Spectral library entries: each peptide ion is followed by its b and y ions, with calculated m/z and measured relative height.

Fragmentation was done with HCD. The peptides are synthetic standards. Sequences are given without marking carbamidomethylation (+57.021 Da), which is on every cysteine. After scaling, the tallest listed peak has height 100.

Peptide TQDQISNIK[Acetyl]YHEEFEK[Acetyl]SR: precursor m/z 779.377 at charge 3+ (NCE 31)
m/z 875.923 h 100 label y13++
m/z 1054.008 h 77 label y16++
m/z 1103.512 h 41 label y8
m/z 1266.575 h 39 label y9
m/z 932.465 h 38 label y14++
m/z 230.114 h 37 label b2
m/z 718.844 h 27 label y10++
m/z 1436.680 h 25 label y10
m/z 832.407 h 23 label y12++
m/z 966.453 h 23 label y7
m/z 775.386 h 18 label y11++
m/z 345.140 h 16 label b3
m/z 473.199 h 15 label b4
m/z 996.495 h 15 label y15++
m/z 837.410 h 14 label y6
m/z 708.367 h 13 label y5
m/z 552.259 h 10 label y8++
m/z 175.119 h 4 label y1
m/z 1549.765 h 4 label y11
m/z 561.299 h 3 label y4
m/z 633.791 h 3 label y9++

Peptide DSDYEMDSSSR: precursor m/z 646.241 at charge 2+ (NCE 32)
m/z 811.325 h 100 label y7
m/z 682.282 h 55 label y6
m/z 974.388 h 44 label y8
m/z 436.215 h 27 label y4
m/z 318.093 h 25 label b3
m/z 551.242 h 25 label y5
m/z 1089.415 h 11 label y9
m/z 203.066 h 10 label b2
m/z 349.183 h 4 label y3
m/z 175.119 h 3 label y1
m/z 481.157 h 3 label b4
m/z 610.199 h 3 label b5
m/z 262.151 h 2 label y2
m/z 487.698 h 2 label y8++

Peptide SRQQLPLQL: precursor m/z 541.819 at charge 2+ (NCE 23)
m/z 613.342 h 100 label b5
m/z 470.297 h 48 label y4
m/z 476.272 h 46 label b8++
m/z 823.478 h 45 label b7
m/z 355.701 h 23 label b6++
m/z 260.160 h 21 label y2
m/z 412.243 h 14 label b7++
m/z 500.258 h 8 label b4
m/z 951.537 h 8 label b8
m/z 132.102 h 4 label y1
m/z 583.381 h 4 label y5
m/z 307.174 h 3 label b5++
m/z 244.140 h 2 label b2
m/z 373.245 h 2 label y3
m/z 710.394 h 2 label b6

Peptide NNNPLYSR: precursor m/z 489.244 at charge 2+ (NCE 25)
m/z 635.351 h 100 label y5
m/z 229.093 h 47 label b2
m/z 749.394 h 37 label y6
m/z 425.214 h 16 label y3
m/z 343.136 h 15 label b3
m/z 318.179 h 12 label y5++
m/z 262.151 h 11 label y2
m/z 538.298 h 7 label y4
m/z 375.201 h 5 label y6++
m/z 175.119 h 2 label y1
m/z 432.222 h 2 label y7++
m/z 863.437 h 2 label y7

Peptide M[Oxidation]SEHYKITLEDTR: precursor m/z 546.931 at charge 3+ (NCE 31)
m/z 276.167 h 100 label y2
m/z 734.368 h 59 label y6
m/z 633.320 h 48 label y5
m/z 520.236 h 46 label y4
m/z 175.119 h 23 label y1
m/z 682.314 h 23 label b11++
m/z 638.338 h 19 label y10++
m/z 847.452 h 18 label y7
m/z 792.334 h 16 label b6
m/z 746.376 h 15 label y12++
m/z 391.194 h 14 label y3
m/z 235.075 h 9 label b2
m/z 664.240 h 9 label b5
m/z 501.176 h 8 label b4
m/z 503.737 h 8 label b8++
m/z 488.277 h 6 label y8++
m/z 569.809 h 6 label y9++
m/z 702.859 h 6 label y11++
m/z 396.671 h 5 label b6++
m/z 905.419 h 5 label b7
m/z 975.547 h 5 label y8
m/z 364.117 h 4 label b3
m/z 367.688 h 4 label y6++
m/z 560.279 h 3 label b9++
m/z 1006.466 h 3 label b8
m/z 1138.610 h 3 label y9

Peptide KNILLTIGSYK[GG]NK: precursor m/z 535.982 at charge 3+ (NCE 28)
m/z 810.410 h 100 label y6
m/z 683.445 h 79 label b6
m/z 753.389 h 32 label y5
m/z 503.294 h 26 label y3
m/z 582.397 h 22 label b5
m/z 405.709 h 20 label y6++
m/z 377.198 h 15 label y5++
m/z 261.156 h 14 label y2
m/z 469.313 h 14 label b4
m/z 462.251 h 12 label y7++
m/z 796.529 h 10 label b7
m/z 923.495 h 9 label y7
m/z 333.682 h 8 label y4++
m/z 356.229 h 7 label b3
m/z 853.551 h 6 label b8
m/z 342.226 h 5 label b6++
m/z 147.113 h 4 label y1
m/z 1024.542 h 4 label y8
m/z 427.279 h 3 label b8++
m/z 940.583 h 3 label b9
m/z 512.775 h 2 label y8++
m/z 569.317 h 2 label y9++
m/z 625.859 h 2 label y10++
m/z 243.145 h 1 label b2
m/z 398.768 h 1 label b7++
m/z 673.396 h 1 label b11++
m/z 1137.626 h 1 label y9

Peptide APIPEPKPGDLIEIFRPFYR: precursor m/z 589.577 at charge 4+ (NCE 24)
m/z 692.042 h 100 label y17+++
m/z 169.097 h 15 label b2
m/z 729.737 h 14 label y18+++
m/z 616.677 h 13 label y15+++
m/z 282.181 h 11 label b3
m/z 811.938 h 7 label y13++
m/z 924.512 h 6 label y15++
m/z 541.628 h 3 label y13+++
m/z 762.088 h 3 label y19+++
m/z 659.691 h 2 label y16+++
m/z 508.277 h 1 label b5
m/z 677.388 h 1 label y10++

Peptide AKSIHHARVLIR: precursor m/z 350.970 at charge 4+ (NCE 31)
m/z 432.780 h 100 label y7++
m/z 501.309 h 92 label y8++
m/z 334.542 h 55 label y8+++
m/z 175.119 h 48 label y1
m/z 601.367 h 43 label y10++
m/z 364.250 h 39 label y6++
m/z 401.247 h 33 label y10+++
m/z 288.856 h 22 label y7+++
m/z 557.851 h 19 label y9++
m/z 288.203 h 11 label y2
m/z 443.946 h 10 label y11+++
m/z 372.237 h 7 label y9+++
m/z 328.732 h 5 label y5++
m/z 200.139 h 4 label b2
m/z 269.161 h 4 label b5++
m/z 500.355 h 4 label y4

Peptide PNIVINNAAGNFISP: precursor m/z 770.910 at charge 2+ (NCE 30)
m/z 203.103 h 100 label y2
m/z 116.071 h 60 label y1
m/z 325.187 h 40 label b3
m/z 424.255 h 35 label b4
m/z 212.103 h 24 label b2
m/z 537.340 h 23 label b5
m/z 1225.632 h 22 label b12
m/z 1078.564 h 18 label b11
m/z 651.382 h 10 label b6
m/z 836.462 h 10 label b8
m/z 765.425 h 6 label b7
m/z 964.521 h 6 label b10
m/z 907.500 h 5 label b9

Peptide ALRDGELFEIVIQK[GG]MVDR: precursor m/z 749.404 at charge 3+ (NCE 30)
m/z 1031.516 h 100 label b9
m/z 1003.535 h 92 label y7
m/z 890.451 h 79 label y6
m/z 516.261 h 55 label b9++
m/z 762.393 h 51 label y5
m/z 1102.604 h 46 label y8
m/z 1144.600 h 42 label b10
m/z 1243.668 h 37 label b11
m/z 502.271 h 34 label y7++
m/z 572.803 h 33 label b10++
m/z 520.255 h 31 label y4
m/z 755.405 h 30 label b7
m/z 902.473 h 21 label b8
m/z 175.119 h 18 label y1
m/z 290.146 h 18 label y2
m/z 1215.688 h 14 label y9
m/z 642.321 h 13 label b6
m/z 389.214 h 12 label y3
m/z 622.338 h 12 label b11++
m/z 551.805 h 10 label y8++
m/z 451.740 h 9 label b8++
m/z 608.348 h 9 label y9++
m/z 445.729 h 8 label y6++
m/z 1356.752 h 8 label b12
m/z 863.978 h 6 label b14++
m/z 381.700 h 5 label y5++